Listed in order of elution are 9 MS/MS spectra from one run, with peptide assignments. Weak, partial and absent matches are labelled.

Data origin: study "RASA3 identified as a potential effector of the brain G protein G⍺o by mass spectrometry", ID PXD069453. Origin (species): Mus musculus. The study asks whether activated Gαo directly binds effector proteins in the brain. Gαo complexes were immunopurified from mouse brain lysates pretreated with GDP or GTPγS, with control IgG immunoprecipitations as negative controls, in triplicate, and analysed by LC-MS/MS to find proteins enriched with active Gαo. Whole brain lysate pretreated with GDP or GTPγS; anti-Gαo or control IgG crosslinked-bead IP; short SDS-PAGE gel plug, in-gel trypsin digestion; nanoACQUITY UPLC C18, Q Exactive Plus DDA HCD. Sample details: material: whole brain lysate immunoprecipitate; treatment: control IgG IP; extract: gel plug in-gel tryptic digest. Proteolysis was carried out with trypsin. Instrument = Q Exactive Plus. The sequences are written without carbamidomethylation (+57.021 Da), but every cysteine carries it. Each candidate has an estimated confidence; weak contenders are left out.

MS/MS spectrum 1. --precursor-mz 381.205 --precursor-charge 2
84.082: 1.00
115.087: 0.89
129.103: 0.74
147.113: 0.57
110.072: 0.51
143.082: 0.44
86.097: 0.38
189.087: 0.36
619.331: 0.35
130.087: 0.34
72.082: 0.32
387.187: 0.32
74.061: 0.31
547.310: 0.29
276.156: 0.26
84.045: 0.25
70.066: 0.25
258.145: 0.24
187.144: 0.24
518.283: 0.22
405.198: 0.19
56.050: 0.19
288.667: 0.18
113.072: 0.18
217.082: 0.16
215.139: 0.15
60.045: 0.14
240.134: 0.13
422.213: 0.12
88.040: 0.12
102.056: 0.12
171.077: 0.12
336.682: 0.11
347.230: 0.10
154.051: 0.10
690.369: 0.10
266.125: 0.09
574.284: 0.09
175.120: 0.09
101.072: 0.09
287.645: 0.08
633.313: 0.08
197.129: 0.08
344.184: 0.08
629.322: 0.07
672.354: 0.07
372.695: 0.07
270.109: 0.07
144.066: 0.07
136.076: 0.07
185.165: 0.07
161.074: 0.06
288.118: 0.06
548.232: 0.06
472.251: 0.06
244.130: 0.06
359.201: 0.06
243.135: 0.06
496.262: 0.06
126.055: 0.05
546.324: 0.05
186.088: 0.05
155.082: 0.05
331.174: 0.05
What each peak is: 147.113 is y1, 276.156 is y2, 405.198 is y3, 518.283 is y4, 619.331 is y5, 690.369 is y6, 143.082 is b2, 244.130 is b3, 129.103 is y1-H2O, 130.087 is y1-NH3, 258.145 is y2-H2O, 387.187 is y3-H2O, 672.354 is y6-H2O, 336.682 is y6-H2O++, 115.087 is a2, 372.695 is parent-NH3++, 344.184 is internal TLE, 74.061 is imm(T), 84.045 is imm(E-H2O), 84.082 is imm(K-NH3), 86.097 is imm(L/I), 102.056 is imm(E)
Sequence: AATLEEK
Assignment confidence: 0.99
Mods: none
Matched intensity: 57%

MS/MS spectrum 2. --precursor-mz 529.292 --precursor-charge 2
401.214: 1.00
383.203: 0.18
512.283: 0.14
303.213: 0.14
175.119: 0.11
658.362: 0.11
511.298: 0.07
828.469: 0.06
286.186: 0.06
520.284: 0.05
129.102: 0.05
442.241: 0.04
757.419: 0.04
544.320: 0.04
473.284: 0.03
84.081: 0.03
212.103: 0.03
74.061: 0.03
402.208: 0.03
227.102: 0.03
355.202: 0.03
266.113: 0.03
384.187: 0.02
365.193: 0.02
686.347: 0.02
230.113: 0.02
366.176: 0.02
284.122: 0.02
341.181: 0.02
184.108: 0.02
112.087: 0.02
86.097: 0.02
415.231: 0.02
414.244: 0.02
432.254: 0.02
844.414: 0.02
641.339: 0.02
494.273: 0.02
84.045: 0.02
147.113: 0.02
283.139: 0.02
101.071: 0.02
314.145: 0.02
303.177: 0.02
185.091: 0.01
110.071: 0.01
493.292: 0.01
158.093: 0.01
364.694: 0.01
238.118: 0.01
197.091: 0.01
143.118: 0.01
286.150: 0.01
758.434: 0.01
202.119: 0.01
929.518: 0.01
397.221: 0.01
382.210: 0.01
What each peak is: 175.119 is y1, 303.177 is y2, 473.284 is y4, 544.320 is y5, 658.362 is y6, 828.469 is y8, 929.518 is y9, 230.113 is b2, 158.093 is y1-NH3, 286.150 is y2-NH3, 641.339 is y6-NH3, 212.103 is b2-H2O, 283.139 is b3-H2O, 284.122 is b3-NH3, 382.210 is b4-H2O, 101.071 is a1, 202.119 is a2, 520.284 is parent-H2O++, 74.061 is imm(T), 84.045 is imm(Q-NH3), 112.087 is imm(R-NH3)
Sequence: QTAVNAAVQR
Assignment confidence: 0.99
Mods: none
Matched intensity: 23%

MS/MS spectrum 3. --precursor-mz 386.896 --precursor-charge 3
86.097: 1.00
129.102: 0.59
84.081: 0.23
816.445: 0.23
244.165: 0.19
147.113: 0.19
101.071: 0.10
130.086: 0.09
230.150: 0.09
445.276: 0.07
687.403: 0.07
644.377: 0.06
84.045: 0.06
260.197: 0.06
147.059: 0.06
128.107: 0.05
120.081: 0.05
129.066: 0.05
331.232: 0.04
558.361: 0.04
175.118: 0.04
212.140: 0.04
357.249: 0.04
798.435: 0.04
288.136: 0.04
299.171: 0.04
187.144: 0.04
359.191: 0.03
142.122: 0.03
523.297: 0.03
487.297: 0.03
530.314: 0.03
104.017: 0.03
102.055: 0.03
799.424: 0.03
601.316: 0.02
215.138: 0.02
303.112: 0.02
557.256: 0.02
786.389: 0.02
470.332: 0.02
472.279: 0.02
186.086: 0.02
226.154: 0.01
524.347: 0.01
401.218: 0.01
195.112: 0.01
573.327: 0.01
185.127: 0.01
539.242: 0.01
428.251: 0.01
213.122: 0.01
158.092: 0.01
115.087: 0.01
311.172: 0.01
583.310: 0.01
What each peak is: 147.113 is y1, 260.197 is y2, 331.232 is y3, 445.276 is y4, 558.361 is y5, 687.403 is y6, 816.445 is y7, 523.297 is y9++, 215.138 is b2, 472.279 is b4, 601.316 is b5, 129.102 is y1-H2O, 130.086 is y1-NH3, 428.251 is y4-NH3, 798.435 is y7-H2O, 799.424 is y7-NH3, 583.310 is b5-H2O, 187.144 is a2, 573.327 is a5, 158.092 is internal NA-CO, 185.127 is internal AL, 186.086 is internal NA, 212.140 is internal TK-H2O, 230.150 is internal TK, 299.171 is internal LNA, 359.191 is internal TKE, 84.045 is imm(E-H2O), 84.081 is imm(K-NH3), 86.097 is imm(L/I), 102.055 is imm(E)
Sequence: ITKEELNALK
Assignment confidence: 0.99
Mods: none
Matched intensity: 76%

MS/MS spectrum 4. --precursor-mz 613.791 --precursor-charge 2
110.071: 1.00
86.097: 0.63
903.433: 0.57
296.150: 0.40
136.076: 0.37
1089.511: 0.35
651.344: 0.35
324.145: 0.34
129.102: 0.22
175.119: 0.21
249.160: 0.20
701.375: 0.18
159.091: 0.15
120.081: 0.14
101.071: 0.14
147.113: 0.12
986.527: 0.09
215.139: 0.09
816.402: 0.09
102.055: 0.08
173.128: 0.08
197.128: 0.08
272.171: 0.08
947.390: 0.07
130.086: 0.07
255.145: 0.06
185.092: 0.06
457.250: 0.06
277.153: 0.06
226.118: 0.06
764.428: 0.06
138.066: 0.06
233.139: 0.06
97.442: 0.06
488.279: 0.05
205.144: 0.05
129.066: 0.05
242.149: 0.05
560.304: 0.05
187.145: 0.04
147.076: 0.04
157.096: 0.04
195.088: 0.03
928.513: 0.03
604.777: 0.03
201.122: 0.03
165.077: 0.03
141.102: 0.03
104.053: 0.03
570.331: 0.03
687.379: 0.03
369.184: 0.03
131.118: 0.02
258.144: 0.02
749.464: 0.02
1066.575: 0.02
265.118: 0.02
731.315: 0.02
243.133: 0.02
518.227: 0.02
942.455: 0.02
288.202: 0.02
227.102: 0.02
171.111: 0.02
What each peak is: 175.119 is y1, 272.171 is y2, 457.250 is y4, 570.331 is y5, 701.375 is y6, 816.402 is y7, 903.433 is y8, 1089.511 is y9, 324.145 is b2, 255.145 is y2-NH3, 369.184 is y3-NH3, 296.150 is a2, 604.777 is parent-H2O++, 86.097 is imm(L/I), 104.053 is imm(M), 110.071 is imm(H), 159.091 is imm(W)
Sequence: HWSDMLANPR
Assignment confidence: 0.99
Mods: none
Matched intensity: 56%

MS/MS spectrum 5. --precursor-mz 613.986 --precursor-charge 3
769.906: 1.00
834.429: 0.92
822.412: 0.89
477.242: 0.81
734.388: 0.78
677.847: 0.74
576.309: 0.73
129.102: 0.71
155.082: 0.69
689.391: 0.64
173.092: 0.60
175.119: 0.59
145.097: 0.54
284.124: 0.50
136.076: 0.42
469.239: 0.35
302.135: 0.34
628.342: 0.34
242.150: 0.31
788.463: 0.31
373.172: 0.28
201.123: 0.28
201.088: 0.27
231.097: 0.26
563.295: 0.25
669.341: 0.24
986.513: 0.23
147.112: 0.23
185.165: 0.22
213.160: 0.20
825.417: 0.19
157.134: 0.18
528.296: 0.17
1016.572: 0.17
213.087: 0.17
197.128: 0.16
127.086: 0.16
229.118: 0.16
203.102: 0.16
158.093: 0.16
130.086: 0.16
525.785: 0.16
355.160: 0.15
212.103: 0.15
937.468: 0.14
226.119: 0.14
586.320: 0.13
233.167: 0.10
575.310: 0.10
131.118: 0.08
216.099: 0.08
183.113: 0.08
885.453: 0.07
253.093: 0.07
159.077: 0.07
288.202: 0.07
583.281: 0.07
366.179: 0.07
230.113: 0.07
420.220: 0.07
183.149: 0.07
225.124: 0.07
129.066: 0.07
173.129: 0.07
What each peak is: 175.119 is y1, 583.281 is y5, 822.412 is y8, 563.295 is y10++, 677.847 is y12++, 734.388 is y13++, 769.906 is y14++, 834.429 is y15++, 173.092 is b2, 302.135 is b3, 373.172 is b4, 158.093 is y1-NH3, 825.417 is y15-H2O++, 155.082 is b2-H2O, 284.124 is b3-H2O, 355.160 is b4-H2O, 145.097 is a2, 159.077 is internal AS, 201.088 is internal EA, 203.102 is internal TE-CO, 212.103 is internal QT-H2O, 213.087 is internal TE-H2O, 230.113 is internal QT, 231.097 is internal TE, 242.150 is internal LQ
Sequence: ATEALQTFRPAASSSFR
Assignment confidence: 0.99
Mods: none
Matched intensity: 54%
Likely interfering peptide: LDKSQIHDIVLVGGSTR [z=3] - 229.118 is b2, 420.220 is y4, 477.242 is y5, 576.309 is y6, 689.391 is y7, 788.463 is y8, 937.468 is b8, 1016.572 is y10

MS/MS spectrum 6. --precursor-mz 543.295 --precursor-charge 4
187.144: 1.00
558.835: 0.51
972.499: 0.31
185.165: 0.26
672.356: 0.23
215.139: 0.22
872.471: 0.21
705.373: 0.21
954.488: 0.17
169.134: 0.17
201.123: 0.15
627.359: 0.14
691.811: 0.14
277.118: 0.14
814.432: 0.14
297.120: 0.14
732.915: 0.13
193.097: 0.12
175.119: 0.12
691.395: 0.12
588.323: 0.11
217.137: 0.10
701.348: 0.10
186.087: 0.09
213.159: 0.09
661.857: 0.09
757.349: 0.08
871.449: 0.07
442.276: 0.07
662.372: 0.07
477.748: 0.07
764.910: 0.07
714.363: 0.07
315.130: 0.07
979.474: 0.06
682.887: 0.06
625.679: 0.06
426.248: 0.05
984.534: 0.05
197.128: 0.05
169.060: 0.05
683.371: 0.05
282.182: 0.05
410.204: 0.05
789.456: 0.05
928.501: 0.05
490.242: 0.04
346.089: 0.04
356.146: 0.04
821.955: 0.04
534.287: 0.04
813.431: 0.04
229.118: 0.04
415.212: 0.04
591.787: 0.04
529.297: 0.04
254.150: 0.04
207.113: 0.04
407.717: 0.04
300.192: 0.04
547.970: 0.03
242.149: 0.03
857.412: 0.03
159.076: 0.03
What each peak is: 175.119 is y1, 426.248 is y4, 558.835 is y11++, 627.359 is y12++, 691.395 is y13++, 764.910 is y14++, 547.970 is y15+++, 215.139 is b2, 662.372 is y6-NH3, 682.887 is y13-NH3++, 732.915 is y14-CH4SO++, 197.128 is b2-H2O, 187.144 is a2, 297.120 is internal EGQ-H2O, 315.130 is internal EGQ
Sequence: TLEGQLM(ox)QHPGLGIPRPGPR
Assignment confidence: 0.90
Mods: oxidation on M7
Matched intensity: 39%

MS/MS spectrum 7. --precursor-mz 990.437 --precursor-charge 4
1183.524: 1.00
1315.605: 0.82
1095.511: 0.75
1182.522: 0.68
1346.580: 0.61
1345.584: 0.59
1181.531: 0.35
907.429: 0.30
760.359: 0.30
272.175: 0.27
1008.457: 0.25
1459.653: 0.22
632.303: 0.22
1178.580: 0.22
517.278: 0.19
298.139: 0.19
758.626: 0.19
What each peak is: 517.278 is y4, 632.303 is y5, 760.359 is y6, 907.429 is y7, 1095.511 is y9, 1315.605 is y11
Sequence: EQEASKESESSDHPPM(ox)VSEEDISVGYSTFQDCLPK
Assignment confidence: 0.60

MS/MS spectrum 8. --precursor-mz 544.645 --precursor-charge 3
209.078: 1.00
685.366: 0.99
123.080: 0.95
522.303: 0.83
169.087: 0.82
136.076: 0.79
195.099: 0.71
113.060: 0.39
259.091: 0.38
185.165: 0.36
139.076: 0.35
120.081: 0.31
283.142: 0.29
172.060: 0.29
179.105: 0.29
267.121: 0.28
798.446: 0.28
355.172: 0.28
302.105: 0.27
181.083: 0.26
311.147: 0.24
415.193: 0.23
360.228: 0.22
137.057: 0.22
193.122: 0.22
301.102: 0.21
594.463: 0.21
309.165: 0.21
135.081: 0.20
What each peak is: 522.303 is y4, 685.366 is y5, 798.446 is y6, 360.228 is b3, 185.165 is a2, 120.081 is imm(F), 136.076 is imm(Y)
Sequence: VLFYPTLLYTVFR
Assignment confidence: 0.90
Mods: none
Matched intensity: 31%

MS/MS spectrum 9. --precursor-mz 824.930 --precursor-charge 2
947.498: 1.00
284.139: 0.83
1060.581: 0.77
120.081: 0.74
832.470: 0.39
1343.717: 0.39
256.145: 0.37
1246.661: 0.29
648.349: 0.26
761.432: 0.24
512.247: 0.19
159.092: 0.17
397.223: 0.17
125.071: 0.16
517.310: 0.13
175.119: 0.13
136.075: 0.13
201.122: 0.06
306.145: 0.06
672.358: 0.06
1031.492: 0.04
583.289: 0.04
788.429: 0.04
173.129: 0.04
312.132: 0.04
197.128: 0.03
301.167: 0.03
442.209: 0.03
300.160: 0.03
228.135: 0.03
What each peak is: 175.119 is y1, 517.310 is y4, 648.349 is y5, 761.432 is y6, 832.470 is y7, 947.498 is y8, 1060.581 is y9, 1246.661 is y10, 1343.717 is y11, 672.358 is y11++, 306.145 is b3, 256.145 is internal PW-CO, 284.139 is internal PW, 397.223 is internal PWI, 512.247 is internal PWID, 583.289 is internal PWIDA, 120.081 is imm(F), 159.092 is imm(W)
Sequence: TGFPWIDAIMTQLR
Assignment confidence: 0.99
Mods: none
Matched intensity: 91%